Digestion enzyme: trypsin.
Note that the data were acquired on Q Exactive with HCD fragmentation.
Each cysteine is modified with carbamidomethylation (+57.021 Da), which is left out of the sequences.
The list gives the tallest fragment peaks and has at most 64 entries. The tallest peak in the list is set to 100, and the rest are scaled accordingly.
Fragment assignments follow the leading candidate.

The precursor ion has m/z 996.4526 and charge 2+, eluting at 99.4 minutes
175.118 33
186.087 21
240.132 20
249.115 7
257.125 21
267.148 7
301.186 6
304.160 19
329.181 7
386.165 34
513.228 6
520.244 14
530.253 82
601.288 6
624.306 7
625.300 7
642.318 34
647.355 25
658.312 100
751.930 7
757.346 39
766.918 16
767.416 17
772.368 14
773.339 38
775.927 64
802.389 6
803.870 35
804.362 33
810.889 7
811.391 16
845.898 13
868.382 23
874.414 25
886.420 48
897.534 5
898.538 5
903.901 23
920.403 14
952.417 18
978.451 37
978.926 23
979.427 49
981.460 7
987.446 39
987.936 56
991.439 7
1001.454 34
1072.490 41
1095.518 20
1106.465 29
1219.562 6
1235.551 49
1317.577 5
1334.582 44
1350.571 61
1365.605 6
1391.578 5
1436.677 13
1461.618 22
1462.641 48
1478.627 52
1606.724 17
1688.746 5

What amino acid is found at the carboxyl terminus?
Arginine, written R.

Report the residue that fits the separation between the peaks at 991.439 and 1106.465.
The gap amounts to 115.026; the matching residue is aspartate (D) at residue mass 115.027.

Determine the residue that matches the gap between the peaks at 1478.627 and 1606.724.
Observed difference: 128.097. Matching residue: lysine (K). Residue mass: 128.095.

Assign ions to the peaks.
175.118	y1
304.160	y2
530.253	y4
601.288	y5
658.312	y6
773.339	y7
886.420	y8
1001.454	y9
1072.490	y10
1235.551	y11
1350.571	y12
1478.627	y13
1606.724	y14
803.870	y14^2
868.382	y15^2
903.901	y16^2
186.087	b2
257.125	b3
386.165	b4
642.318	b6
757.346	b7
920.403	b8
991.439	b9
1106.465	b10
1219.562	b11
1334.582	b12
1462.641	b14
1688.746	b16
513.228	y4-17
1461.618	y13-17
624.306	b6-18
625.300	b6-17
1317.577	b12-17
987.446	precursor-18^2
987.936	precursor-17^2
329.181	int AEK

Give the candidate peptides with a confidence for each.
  GQAEKQDYADIDGAPEER (99%)

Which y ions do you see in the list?
y1, y2, y4, y5, y6, y7, y8, y9, y10, y11, y12, y13, y14, y15 and y16.